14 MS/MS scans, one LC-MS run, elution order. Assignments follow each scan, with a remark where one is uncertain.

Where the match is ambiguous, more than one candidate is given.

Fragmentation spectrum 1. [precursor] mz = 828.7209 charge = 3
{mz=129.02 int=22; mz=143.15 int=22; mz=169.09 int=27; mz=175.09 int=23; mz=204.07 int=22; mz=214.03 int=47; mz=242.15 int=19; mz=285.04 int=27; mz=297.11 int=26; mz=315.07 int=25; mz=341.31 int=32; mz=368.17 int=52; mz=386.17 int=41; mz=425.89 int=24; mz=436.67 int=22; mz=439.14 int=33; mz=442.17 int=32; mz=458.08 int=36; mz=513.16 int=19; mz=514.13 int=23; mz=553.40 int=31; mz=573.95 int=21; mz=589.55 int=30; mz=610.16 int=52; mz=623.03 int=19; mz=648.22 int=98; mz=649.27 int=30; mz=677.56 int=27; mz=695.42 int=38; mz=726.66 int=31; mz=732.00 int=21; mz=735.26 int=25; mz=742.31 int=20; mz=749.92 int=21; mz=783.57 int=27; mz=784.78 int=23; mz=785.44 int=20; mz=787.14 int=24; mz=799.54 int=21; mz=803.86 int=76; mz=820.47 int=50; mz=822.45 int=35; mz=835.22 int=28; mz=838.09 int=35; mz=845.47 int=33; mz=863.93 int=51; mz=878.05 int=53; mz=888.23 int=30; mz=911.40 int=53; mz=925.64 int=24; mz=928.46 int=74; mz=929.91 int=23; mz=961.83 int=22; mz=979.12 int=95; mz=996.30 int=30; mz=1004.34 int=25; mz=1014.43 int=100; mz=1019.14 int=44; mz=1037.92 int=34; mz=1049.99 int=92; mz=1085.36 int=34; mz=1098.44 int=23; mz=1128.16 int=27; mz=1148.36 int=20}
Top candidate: AAATAAATTDAASGNSN[+0.9840]SSSKPSTSTR
Probability correct: 55%
Other candidates: AAATAAATTDAASGN[+0.9840]SNSSSKPSTSTR (confidence 40%)
Fragment ions for the first candidate:
y21++: 1014.43
y6+: 648.22
y20++: 979.12
y22++: 1049.99
y19++: 928.46
y18++: 878.05
b5-H2O+: 368.17
y17++: 820.47
b3+: 214.03
b5+: 386.17
y23++: 1085.36
b10+: 845.47
y6+ 13C: 649.27
y13++: 677.56
b4-H2O+: 297.11
b4+: 315.07
y1+: 175.09
b2+: 143.15

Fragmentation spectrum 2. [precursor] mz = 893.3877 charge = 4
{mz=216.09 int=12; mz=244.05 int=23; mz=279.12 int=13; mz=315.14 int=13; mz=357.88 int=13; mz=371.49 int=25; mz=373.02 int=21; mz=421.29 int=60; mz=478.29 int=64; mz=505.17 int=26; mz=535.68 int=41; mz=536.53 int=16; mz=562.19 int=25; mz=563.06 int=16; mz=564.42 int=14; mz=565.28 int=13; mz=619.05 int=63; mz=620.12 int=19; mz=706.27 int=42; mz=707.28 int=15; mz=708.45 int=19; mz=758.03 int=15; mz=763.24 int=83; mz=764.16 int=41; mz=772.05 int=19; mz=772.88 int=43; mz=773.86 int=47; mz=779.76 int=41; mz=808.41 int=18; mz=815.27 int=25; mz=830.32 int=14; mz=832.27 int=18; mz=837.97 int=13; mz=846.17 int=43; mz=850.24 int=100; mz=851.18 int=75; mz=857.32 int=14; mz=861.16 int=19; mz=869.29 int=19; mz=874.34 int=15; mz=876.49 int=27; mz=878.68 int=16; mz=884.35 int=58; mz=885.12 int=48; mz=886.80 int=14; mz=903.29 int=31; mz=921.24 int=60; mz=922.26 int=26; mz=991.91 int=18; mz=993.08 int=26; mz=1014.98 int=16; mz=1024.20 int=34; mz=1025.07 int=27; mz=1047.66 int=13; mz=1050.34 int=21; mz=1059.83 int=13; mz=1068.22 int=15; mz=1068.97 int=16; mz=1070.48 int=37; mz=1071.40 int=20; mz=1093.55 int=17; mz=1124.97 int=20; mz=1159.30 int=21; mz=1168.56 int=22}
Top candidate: RRNESVVNN[+0.9840]GSSLEM[+15.9949]GGNESNSANEASGSGGGSGER
Probability correct: 85%
Fragment ions:
y10+: 850.24
y9+: 763.24
b8++: 478.29
y7+: 619.05
y11+: 921.24
b7++: 421.29
y19++ or b25+++: 884.35
y8+: 706.27
y9+ 13C: 764.16
b9++: 535.68
b9+: 1070.48
b19++: 1024.20
y5+: 505.17
y11+ 13C: 922.26
y6+: 562.19
b22++: 1168.56
y12+: 1050.34
b9+ 13C: 1071.40
b21++: 1124.97
y7+ 13C: 620.12
y10-H2O+: 832.27
y8+ 13C: 707.28
b20++: 1068.22
b16++: 874.34
b10++: 564.42

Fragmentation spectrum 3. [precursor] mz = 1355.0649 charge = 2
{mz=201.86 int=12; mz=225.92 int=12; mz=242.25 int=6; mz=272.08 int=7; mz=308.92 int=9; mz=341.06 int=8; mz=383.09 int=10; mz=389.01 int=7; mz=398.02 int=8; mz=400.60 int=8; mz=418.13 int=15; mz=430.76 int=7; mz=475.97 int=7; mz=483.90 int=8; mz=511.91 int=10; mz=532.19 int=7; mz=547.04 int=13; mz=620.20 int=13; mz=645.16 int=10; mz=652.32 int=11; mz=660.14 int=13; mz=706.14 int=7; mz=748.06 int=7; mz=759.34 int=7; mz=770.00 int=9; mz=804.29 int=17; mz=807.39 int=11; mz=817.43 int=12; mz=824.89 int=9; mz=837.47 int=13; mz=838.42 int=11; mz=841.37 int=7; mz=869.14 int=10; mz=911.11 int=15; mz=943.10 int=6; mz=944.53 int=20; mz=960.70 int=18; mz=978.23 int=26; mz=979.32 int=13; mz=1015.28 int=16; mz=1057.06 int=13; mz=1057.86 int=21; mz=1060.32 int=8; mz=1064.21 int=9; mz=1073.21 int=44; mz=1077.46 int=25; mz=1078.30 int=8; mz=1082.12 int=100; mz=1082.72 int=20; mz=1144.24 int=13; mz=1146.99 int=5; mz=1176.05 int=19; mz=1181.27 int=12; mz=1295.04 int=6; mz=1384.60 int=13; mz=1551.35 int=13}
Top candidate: TDNSEPQNGNTGWSN[+0.9840]QSSGSQNAAEK
Probability correct: 30%
Other candidates: TDNSEPQN[+0.9840]GNTGWSNQSSGSQNAAEK (confidence 25%); TDNSEPQNGNTGWSNQ[+0.9840]SSGSQNAAEK (confidence 10%); TDNSEPQNGN[+0.9840]TGWSNQSSGSQNAAEK (confidence 5%)
Fragment ions for the first candidate:
y21++: 1082.12
y21-H2O++: 1073.21
y10+: 978.23
y8+: 804.29
y4+ or b4+: 418.13
b5+: 547.04
b10+: 1057.06
y10+ 13C: 979.32
y6+: 660.14
y15+: 1551.35
b8-NH3+: 869.14
y5+: 532.19
y14++: 748.06
b9+: 943.10

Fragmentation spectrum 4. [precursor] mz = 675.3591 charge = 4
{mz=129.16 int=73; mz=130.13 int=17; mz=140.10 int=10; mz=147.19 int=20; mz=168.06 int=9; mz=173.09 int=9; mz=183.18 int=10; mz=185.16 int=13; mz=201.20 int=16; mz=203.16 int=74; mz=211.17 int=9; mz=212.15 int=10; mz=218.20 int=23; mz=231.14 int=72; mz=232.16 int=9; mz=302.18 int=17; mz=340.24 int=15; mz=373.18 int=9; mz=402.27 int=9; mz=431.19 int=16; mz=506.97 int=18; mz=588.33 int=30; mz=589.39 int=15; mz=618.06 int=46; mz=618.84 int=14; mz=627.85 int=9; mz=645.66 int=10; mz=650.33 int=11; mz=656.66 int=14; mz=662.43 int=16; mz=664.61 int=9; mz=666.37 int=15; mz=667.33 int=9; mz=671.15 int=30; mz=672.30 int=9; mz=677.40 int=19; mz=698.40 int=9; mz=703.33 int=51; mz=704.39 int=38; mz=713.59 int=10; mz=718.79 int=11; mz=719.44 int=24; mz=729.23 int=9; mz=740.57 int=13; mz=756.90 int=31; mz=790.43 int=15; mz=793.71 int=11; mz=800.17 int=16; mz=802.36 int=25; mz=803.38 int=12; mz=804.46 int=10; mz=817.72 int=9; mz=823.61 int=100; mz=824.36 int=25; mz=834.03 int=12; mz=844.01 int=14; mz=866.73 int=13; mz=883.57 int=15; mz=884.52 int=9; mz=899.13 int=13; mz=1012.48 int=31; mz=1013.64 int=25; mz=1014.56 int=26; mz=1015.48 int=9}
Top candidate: TEAEIKTESTEKPNKPLVN[+0.9840]GEAIAK
Probability correct: 95%
Fragment ions:
y23+++: 823.61
a2+: 203.16
y1-H2O+: 129.16
b2+: 231.14
y7+: 703.33
y10+: 1012.48
y21+++: 756.90
y6+: 588.33
y10+ 13C: 1013.64
y8+: 802.36
y2+: 218.20
y1+: 147.19
y10++: 506.97
b3+: 302.18
b4+: 431.19
y6+ 13C: 589.39
b16-H2O++: 883.57
b15++: 844.01
y17++: 899.13
y14++: 740.57
y8+ 13C: 803.38
y12++: 627.85
y4+: 402.27

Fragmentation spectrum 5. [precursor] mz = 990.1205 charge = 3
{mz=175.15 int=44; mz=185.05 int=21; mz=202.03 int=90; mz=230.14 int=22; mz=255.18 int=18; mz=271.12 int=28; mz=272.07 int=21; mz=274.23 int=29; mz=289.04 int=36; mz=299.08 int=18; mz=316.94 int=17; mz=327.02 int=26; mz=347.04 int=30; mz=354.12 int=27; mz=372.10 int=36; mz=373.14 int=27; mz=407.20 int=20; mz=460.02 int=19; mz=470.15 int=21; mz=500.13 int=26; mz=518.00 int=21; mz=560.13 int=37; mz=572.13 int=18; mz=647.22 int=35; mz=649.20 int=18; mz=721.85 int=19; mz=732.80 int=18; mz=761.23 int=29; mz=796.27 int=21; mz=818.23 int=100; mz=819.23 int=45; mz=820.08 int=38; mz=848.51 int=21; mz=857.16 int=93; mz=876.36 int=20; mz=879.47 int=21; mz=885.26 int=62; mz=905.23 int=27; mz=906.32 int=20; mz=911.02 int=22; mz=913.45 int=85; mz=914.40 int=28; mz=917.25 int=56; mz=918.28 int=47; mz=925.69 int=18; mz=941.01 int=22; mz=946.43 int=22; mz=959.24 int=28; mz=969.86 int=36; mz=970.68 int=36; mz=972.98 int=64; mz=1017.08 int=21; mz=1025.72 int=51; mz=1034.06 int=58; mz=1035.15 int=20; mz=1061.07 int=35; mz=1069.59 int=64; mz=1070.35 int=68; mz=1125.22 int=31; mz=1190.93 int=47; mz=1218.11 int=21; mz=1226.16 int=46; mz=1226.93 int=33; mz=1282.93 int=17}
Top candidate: SNSTQANQAQLLHN[+0.9840]GGGGSGGNVGNSGGVGDR
Probability correct: 80%
Other candidates: SNSTQANQAQLLHNGGGGSGGN[+0.9840]VGNSGGVGDR (confidence 15%)
Fragment ions for the first candidate:
y9+: 818.23
y20++: 857.16
b2+: 202.03
y21++: 913.45
y24++: 1069.59
y23++: 1034.06
y10+: 917.25
y26++: 1190.93
y27++: 1226.16
y9+ 13C: 819.23
y1+: 175.15
y6+: 560.13
y22++ or b21++: 969.86
b4-H2O+: 372.10
b3+: 289.04
y7+: 647.22
y3+: 347.04
y8+: 761.23
b3-H2O+: 271.12
b5-H2O+: 500.13
b20++: 941.01
b5+: 518.00
b2-NH3+: 185.05
y18-H2O++: 721.85
b6-NH3+ or b11++: 572.13

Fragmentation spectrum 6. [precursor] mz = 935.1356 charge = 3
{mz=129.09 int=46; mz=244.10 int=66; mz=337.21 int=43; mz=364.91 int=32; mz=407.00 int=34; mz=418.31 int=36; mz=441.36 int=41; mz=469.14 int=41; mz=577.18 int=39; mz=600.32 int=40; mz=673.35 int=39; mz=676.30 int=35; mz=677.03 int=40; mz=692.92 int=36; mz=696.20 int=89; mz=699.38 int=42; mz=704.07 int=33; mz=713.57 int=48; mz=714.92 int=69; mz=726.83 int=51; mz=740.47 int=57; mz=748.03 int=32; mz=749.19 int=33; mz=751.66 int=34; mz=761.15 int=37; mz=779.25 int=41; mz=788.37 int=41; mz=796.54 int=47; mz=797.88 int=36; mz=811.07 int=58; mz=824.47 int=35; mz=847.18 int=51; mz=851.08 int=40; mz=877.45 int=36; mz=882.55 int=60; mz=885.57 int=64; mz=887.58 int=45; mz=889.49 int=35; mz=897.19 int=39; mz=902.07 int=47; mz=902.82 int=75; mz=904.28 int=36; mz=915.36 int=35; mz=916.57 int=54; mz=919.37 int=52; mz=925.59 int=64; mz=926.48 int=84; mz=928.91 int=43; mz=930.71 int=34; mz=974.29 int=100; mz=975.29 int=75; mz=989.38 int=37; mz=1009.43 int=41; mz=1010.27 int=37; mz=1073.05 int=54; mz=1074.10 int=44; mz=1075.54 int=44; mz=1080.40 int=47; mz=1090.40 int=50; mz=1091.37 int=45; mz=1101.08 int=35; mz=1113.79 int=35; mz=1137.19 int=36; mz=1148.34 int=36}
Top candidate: KVPAAGAGAGTGAAGC[+57.0215]EAMTVPSGNIVYPK at M+1
Probability correct: 90%
Fragment ions:
y9+: 974.29
y9+ 13C: 975.29
y2+: 244.10
b17++: 713.57
b14+: 1080.40
parent-H2O+++: 928.91
b13+: 1009.43
y17++: 897.19
y8+: 877.45
y3+: 407.00
b18++: 749.19

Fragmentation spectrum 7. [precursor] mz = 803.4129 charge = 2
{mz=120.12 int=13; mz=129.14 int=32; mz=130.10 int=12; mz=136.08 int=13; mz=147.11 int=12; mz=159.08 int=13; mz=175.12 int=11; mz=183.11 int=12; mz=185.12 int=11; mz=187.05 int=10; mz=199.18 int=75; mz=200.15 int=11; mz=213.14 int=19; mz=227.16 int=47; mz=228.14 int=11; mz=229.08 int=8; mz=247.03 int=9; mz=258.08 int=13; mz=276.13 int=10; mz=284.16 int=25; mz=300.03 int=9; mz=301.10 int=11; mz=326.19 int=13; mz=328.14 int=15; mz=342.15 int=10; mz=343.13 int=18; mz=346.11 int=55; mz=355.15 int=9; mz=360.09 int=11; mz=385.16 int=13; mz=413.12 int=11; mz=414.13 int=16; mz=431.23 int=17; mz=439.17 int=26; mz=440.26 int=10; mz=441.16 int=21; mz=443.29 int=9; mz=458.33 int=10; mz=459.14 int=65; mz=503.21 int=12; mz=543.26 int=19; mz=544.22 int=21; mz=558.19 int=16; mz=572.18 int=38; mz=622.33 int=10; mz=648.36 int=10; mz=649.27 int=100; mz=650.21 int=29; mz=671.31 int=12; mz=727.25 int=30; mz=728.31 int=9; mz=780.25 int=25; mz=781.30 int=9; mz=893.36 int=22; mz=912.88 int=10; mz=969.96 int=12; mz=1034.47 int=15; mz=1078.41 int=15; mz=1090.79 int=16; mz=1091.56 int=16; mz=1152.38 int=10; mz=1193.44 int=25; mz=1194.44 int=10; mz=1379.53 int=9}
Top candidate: ILGEN[+0.9840]GQLMPIYEK
Probability correct: 98%
Fragment ions:
y5+: 649.27
a2+: 199.18
b2+: 227.16
y1-H2O+: 129.14
y5+ 13C: 650.21
y3+: 439.17
y6+: 780.25
y10+: 1193.44
b3+: 284.16
y7+: 893.36
y9+: 1078.41
imm(Y): 136.08
a4+: 385.16
y2-H2O+: 258.08
y1+: 147.11
b4+: 413.12
y3+ 13C: 440.26
y2+: 276.13
y10+ 13C: 1194.44
y12+: 1379.53
y6+ 13C: 781.30

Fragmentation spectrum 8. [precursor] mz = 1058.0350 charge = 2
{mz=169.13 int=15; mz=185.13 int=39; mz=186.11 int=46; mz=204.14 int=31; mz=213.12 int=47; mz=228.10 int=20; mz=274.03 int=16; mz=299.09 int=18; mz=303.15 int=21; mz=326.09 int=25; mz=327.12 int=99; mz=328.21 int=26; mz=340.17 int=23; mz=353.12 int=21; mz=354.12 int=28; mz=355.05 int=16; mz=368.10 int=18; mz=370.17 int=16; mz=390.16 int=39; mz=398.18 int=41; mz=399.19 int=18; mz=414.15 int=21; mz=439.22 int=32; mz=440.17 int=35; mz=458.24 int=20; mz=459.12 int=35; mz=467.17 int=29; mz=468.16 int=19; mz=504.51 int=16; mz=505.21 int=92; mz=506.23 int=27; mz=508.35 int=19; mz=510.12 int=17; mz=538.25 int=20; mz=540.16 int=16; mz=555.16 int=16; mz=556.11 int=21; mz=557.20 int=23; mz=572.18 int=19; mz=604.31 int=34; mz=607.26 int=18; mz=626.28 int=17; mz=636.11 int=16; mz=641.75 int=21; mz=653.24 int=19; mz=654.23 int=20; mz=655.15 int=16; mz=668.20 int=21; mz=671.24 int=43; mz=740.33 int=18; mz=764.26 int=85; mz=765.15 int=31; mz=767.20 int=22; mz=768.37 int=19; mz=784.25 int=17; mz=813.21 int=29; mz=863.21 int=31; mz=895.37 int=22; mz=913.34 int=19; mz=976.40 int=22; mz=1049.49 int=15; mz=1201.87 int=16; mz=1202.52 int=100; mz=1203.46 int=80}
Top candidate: VLNASADIEPELVC[+57.0215]VN[+0.9840]SVGK
Probability correct: 99%
Fragment ions:
y11+: 1202.52
b3+: 327.12
y5+: 505.21
y7+: 764.26
y11+ 13C: 1203.46
b2+: 213.12
y2-H2O+: 186.11
b7+: 671.24
b4+: 398.18
a2+: 185.13
y4+: 390.16
y6+: 604.31
y2+: 204.14
y8+: 863.21
y7+ 13C: 765.15
b5-H2O+: 467.17
y5+ 13C: 506.23
y9+: 976.40
b9-H2O+: 895.37
y3+: 303.15
b6+: 556.11
b6-H2O+: 538.25
b7-NH3+: 654.23
b9+: 913.34
b7-H2O+: 653.24
a3+: 299.09
b8+: 784.25
a4+: 370.17

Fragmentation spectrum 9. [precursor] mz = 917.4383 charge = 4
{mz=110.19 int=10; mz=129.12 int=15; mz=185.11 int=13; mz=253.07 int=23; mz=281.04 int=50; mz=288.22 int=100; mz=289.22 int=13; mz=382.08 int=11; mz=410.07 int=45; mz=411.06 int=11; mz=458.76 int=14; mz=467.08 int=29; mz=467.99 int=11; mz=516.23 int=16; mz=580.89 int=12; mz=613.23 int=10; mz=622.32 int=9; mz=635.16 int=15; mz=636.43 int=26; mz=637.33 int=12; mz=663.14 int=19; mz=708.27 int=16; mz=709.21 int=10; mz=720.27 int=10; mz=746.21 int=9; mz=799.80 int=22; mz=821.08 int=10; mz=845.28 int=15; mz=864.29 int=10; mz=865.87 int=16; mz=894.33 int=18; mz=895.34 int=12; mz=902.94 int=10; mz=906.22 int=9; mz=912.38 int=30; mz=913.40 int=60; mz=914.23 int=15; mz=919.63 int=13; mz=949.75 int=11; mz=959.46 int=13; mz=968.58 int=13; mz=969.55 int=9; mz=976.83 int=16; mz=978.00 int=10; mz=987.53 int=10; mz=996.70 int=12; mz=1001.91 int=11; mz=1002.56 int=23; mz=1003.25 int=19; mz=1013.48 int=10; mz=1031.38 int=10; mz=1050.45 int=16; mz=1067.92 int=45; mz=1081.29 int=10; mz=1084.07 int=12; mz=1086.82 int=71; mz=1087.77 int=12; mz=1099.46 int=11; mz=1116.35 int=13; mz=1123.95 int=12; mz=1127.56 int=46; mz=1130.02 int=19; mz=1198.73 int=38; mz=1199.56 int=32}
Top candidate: C[+39.9949]HEGPVTGLSLHPTGDYLLSTSSDKHWAFSDIR
Probability correct: 75%
Fragment ions:
y2+: 288.22
y30+++: 1086.82
b2+: 281.04
b31+++: 1127.56
b3+: 410.07
y29+++: 1067.92
y21++: 1198.73
b4+: 467.08
b12++: 636.43
a2+: 253.07
b6+: 663.14
y7+: 894.33
y8++: 516.23
b20-H2O++: 1050.45
y6+: 708.27
y22+++: 845.28
y26+++: 968.58
b18++: 959.46
y7+ 13C: 895.34
y19++: 1099.46
b4+ 13C: 467.99
b3+ 13C: 411.06
a3+: 382.08
y25+++: 949.75
y8+: 1031.38
y17++ or y8-H2O+: 1013.48
b8+ or b16++: 821.08
imm(H): 110.19
b17++: 902.94
b7-H2O+: 746.21

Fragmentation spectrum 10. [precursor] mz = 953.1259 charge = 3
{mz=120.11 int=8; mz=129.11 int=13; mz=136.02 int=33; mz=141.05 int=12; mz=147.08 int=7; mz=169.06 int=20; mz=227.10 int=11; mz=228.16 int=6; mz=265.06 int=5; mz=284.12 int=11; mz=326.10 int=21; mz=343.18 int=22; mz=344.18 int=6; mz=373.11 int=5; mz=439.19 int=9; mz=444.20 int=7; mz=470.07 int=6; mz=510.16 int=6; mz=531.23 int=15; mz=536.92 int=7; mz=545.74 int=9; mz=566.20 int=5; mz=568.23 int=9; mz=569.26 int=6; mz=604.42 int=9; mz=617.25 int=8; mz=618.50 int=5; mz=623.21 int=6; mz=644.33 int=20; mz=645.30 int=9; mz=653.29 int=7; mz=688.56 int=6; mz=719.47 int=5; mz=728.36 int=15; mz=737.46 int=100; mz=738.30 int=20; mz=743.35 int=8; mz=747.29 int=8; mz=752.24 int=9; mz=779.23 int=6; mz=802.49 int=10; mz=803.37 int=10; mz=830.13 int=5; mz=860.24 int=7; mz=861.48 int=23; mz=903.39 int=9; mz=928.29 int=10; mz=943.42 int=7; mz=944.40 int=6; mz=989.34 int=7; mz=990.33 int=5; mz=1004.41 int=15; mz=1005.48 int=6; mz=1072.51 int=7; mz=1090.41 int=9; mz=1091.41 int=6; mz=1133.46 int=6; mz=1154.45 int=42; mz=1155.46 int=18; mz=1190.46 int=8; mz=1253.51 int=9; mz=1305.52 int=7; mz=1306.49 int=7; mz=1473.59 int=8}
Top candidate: IKDEFNLETYMPAN[+0.9840]GETC[+57.0215]VISTPVK
Probability correct: 98%
Fragment ions:
y14++: 737.46
imm(Y): 136.02
y3+: 343.18
y3-NH3+: 326.10
y6+: 644.33
y5+: 531.23
y14-H2O++: 728.36
y9+: 1004.41
y1-H2O+: 129.11
b9+: 1090.41
y6+ 13C: 645.30
y8+: 903.39
b10+: 1253.51
b9++: 545.74
imm(F): 120.11
y11+: 1190.46
y7+: 743.35
b6+: 747.29
y14+: 1473.59
b9-H2O+: 1072.51
y12++: 653.29
b23++: 1306.49
y4+: 444.20
b7+: 860.24
y12+: 1305.52
y1+: 147.08
b8+: 989.34
y9+ 13C: 1005.48
y10+: 1133.46
b9+ 13C: 1091.41

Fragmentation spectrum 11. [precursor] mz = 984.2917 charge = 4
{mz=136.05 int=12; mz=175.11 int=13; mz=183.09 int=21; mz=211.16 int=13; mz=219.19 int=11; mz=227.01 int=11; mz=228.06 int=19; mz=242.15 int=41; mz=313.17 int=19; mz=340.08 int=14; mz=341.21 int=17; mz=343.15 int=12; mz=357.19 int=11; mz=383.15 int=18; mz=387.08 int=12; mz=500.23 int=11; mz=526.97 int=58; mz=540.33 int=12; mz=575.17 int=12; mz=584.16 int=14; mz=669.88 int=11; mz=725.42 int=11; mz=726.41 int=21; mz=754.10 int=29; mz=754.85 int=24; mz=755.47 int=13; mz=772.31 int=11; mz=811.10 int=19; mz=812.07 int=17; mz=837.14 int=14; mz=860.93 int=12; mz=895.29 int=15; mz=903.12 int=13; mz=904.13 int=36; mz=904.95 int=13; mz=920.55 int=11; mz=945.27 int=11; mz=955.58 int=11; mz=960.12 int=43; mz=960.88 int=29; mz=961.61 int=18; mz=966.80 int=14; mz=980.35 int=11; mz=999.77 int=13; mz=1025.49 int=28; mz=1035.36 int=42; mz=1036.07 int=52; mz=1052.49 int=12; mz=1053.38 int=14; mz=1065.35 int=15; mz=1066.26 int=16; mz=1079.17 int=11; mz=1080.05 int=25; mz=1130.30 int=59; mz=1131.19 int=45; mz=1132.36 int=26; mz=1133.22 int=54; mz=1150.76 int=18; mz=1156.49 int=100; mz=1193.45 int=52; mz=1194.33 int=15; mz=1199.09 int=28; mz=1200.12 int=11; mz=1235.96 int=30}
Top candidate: AGIVQAC[+57.0215]MPQHANSPLPLELSVIGLGLN[+0.9840]GERPLLLVR
Probability correct: 90%
Fragment ions:
y21++: 1130.30
y9++: 526.97
b11+: 1193.45
y29+++: 1035.36
b3+: 242.15
y17++: 904.13
y21+++: 754.10
y19++: 1025.49
y15++: 811.10
b4+: 341.21
b11+ 13C: 1194.33
y1+: 175.11
y3+: 387.08
y9+: 1052.49
b6+: 540.33
y4+: 500.23
y30+++: 1079.17

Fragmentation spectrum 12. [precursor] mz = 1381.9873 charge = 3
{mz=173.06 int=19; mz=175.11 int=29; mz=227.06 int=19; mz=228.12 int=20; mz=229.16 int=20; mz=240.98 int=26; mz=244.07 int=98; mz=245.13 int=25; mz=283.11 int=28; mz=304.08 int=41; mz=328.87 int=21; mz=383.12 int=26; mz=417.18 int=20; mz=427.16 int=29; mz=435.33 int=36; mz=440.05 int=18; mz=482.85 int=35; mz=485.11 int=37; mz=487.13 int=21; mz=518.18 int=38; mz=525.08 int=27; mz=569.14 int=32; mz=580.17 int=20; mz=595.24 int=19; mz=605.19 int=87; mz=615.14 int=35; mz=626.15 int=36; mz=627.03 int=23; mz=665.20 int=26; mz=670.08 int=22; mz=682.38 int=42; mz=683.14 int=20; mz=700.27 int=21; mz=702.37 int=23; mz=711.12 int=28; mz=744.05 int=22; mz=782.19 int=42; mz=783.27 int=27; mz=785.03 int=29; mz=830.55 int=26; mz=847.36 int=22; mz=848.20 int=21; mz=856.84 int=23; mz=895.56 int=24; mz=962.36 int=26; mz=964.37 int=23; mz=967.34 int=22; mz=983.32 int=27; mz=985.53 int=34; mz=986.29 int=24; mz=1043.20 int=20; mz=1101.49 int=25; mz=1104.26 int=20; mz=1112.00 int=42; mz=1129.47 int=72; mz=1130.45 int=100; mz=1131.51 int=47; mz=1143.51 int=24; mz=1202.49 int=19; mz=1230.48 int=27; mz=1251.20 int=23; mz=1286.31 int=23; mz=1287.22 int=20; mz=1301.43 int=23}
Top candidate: TAALETLSESAGPTDLENELANLN[+0.9840]GSEEGPGLDELSTLER
Probability correct: 65%
Other candidates: TAALETLSESAGPTDLENELAN[+0.9840]LNGSEEGPGLDELSTLER (confidence 15%); TAALETLSESAGPTDLEN[+0.9840]ELANLNGSEEGPGLDELSTLER (confidence 10%)
Fragment ions for the first candidate:
b3+: 244.07
y5+: 605.19
b7-H2O+: 682.38
y2+: 304.08
y4+: 518.18
b6-H2O+: 569.14
y1+: 175.11
y8+: 962.36
y7+: 847.36
b7+ or y6-H2O+: 700.27
y3+: 417.18
b2+: 173.06

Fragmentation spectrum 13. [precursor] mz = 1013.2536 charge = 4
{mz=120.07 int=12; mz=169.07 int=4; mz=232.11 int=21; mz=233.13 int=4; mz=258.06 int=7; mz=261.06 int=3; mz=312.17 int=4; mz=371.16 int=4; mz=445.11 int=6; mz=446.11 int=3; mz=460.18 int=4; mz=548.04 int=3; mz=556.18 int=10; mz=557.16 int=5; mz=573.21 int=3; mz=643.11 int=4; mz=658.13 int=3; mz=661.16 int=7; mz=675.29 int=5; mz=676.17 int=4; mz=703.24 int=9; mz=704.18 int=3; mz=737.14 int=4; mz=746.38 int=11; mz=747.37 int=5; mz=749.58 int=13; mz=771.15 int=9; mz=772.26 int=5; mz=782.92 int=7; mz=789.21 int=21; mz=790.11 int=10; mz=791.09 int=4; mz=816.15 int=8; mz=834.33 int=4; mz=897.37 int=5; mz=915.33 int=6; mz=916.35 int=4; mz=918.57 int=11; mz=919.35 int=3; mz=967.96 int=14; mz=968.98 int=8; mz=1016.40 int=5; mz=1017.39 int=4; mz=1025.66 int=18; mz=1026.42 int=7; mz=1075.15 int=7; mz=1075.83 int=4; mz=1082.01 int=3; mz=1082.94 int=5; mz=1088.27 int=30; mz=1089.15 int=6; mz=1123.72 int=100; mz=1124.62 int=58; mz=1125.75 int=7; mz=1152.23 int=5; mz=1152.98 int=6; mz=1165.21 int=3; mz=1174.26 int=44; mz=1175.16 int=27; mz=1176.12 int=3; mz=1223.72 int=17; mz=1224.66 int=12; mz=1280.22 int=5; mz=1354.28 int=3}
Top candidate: GC[+57.0215]GSADLQPC[+57.0215]LGQFLVTPVDVTSRPSSC[+57.0215]LINFLLN[+0.9840]GR
Probability correct: 85%
Fragment ions:
y20++: 1123.72
y21++: 1174.26
y29+++: 1088.27
b8+: 789.21
y2+: 232.11
y18++: 1025.66
y22++: 1223.72
y17++: 967.96
y20+++: 749.58
imm(F): 120.07
y13++ or b14++: 746.38
y16++: 918.57
y5-NH3+: 556.18
b8+ 13C: 790.11
b8-H2O+: 771.15
y6-NH3+: 703.24
b7+: 661.16
y19++: 1075.15
y5-NH3+ 13C: 557.16
b7-H2O+: 643.11
y7+: 834.33
y4+: 460.18
y6-NH3+ 13C: 704.18
y5+: 573.21
b6+: 548.04

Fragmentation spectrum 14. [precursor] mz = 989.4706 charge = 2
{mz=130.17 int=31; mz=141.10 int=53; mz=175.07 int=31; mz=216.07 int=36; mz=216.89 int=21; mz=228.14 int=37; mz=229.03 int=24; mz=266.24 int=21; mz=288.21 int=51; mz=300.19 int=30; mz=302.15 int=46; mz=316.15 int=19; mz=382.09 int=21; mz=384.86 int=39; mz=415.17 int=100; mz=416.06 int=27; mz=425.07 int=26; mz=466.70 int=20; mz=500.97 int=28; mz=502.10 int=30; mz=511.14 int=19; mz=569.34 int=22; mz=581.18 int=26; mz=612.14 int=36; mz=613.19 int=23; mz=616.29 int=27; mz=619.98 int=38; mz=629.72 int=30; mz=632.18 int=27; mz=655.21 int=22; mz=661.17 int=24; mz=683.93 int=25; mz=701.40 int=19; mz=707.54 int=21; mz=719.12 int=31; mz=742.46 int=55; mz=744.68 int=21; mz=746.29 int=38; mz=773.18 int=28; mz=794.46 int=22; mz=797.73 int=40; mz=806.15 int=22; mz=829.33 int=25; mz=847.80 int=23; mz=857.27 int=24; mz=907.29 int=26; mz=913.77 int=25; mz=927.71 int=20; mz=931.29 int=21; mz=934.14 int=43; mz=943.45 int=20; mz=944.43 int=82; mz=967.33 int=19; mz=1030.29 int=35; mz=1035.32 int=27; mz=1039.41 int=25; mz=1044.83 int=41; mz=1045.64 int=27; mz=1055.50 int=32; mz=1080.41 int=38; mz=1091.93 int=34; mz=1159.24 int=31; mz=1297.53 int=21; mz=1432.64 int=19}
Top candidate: IWDMSDAN[+0.9840]TNSNQLVLR
Probability correct: 55%
Other candidates: IWDMSDANTN[+0.9840]SNQLVLR (confidence 40%)
Fragment ions for the first candidate:
b3+: 415.17
y6+: 742.46
y2+: 288.21
y1+: 175.07
b2+: 300.19
b9+: 1035.32
y11++ or b5-NH3+: 616.29
b3+ 13C: 416.06
y7+: 829.33
y8+: 943.45
y13+: 1432.64

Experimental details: Species in the dataset: Drosophila melanogaster and Homo sapiens. Conditions of this sample: strain: S2. The sample was digested using trypsin. The experiment used Orbitrap Fusion as its mass spectrometer. Low-resolution MS/MS; allow 0.5 m/z on fragment masses.